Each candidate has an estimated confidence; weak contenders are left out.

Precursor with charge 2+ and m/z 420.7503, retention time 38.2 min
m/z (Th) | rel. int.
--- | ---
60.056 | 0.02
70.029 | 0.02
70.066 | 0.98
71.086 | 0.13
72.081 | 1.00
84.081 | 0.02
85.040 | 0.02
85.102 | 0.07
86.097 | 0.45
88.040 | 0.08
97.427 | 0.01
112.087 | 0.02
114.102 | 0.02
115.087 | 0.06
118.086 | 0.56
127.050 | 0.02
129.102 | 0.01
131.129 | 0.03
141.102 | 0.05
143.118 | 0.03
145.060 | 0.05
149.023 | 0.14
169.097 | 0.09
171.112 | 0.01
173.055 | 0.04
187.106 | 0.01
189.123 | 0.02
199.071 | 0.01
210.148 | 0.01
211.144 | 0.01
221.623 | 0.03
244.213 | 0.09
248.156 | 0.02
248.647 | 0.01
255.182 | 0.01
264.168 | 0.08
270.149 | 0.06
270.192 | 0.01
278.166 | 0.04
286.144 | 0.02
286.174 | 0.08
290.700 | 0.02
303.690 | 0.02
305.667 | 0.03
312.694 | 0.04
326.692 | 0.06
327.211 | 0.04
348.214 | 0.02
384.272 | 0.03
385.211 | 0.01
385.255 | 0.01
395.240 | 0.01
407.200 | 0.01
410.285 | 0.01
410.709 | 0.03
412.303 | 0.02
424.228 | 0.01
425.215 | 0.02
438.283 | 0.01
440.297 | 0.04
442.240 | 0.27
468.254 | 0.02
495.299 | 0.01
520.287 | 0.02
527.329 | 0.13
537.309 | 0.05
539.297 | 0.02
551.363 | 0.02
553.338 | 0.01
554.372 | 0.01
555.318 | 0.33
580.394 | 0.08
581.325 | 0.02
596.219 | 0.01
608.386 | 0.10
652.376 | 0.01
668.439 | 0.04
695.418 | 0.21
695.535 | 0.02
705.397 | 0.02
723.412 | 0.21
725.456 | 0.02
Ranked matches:
1. DGIRLPAV (confidence 99%)
Bonds covered: 6 of 7
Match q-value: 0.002
From protein: RalA-binding protein 1 (RALBP1, Q15311)
Protein positions: 205-212
Taxon: Homo sapiens
Observed mass: 839.486 Da
Peak annotations: 70.07 imm. P; 72.08 imm. V; 86.10 imm. L/I; 88.04 a1; 112.09 imm. R-NH3; 118.09 y1; 141.10 int PA-CO; 145.06 a2; 169.10 int PA; 171.11 y2-H2O; 173.06 b2; 189.12 y2; 211.14 int LP; 221.62 b4++; 270.19 int IR; 278.17 b5++; 286.17 y3; 326.69 b6++; 327.21 int GIR; 424.23 b4-H2O; 425.22 b4-NH3; 438.28 int RLPA; 440.30 int GIRL; 442.24 b4; 527.33 a5; 537.31 b5-H2O; 555.32 b5; 652.38 b6; 668.44 y6; 695.42 a7; 705.40 b7-H2O; 723.41 b7; 725.46 y7

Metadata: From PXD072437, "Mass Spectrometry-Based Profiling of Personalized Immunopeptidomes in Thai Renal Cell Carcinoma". Species of origin: Homo sapiens. Tissue pulverised and lysed; HLA class I complexes immunopurified with W6/32 antibody on Protein G; peptides eluted in 10% acetic acid; offline RP-HPLC into 11 pooled fractions; nano LC-MS/MS on Q Exactive, label-free. Sample conditions: material: kidney tumour tissue; clinical group: renal cell carcinoma; extract: HLA class I immunopeptides (W6/32 immunoprecipitation); fraction: 4. Protease treatment was omitted before the peptides were measured. Acquired on Q Exactive HF.